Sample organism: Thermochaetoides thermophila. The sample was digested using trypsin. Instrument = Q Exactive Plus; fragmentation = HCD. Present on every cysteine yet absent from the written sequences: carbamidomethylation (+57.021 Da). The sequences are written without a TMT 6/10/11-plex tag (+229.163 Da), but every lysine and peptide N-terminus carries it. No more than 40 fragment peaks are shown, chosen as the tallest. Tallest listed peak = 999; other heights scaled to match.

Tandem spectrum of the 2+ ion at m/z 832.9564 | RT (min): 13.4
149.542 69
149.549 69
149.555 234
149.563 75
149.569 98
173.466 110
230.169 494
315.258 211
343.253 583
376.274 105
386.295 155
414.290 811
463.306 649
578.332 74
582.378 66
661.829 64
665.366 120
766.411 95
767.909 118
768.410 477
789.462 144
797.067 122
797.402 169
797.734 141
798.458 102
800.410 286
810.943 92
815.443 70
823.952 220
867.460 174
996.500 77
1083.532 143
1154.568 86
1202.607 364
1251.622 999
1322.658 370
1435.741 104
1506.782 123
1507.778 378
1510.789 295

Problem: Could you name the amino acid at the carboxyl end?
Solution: The residue is lysine (K).

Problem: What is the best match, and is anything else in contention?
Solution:
#1 LAPASETTSDSK (secure)

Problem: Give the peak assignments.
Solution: 376.274: y1, 463.306: y2, 578.332: y3, 665.366: y4, 766.411: y5, 867.460: y6, 996.500: y7, 1083.532: y8, 1154.568: y9, 1251.622: y10, 1322.658: y11, 661.829: y11²⁺, 343.253: b1, 414.290: b2, 582.378: b4, 798.458: b6, 1202.607: b10, 315.258: a1, 386.295: a2, 823.952: p-H2O²⁺, 230.169: tag ion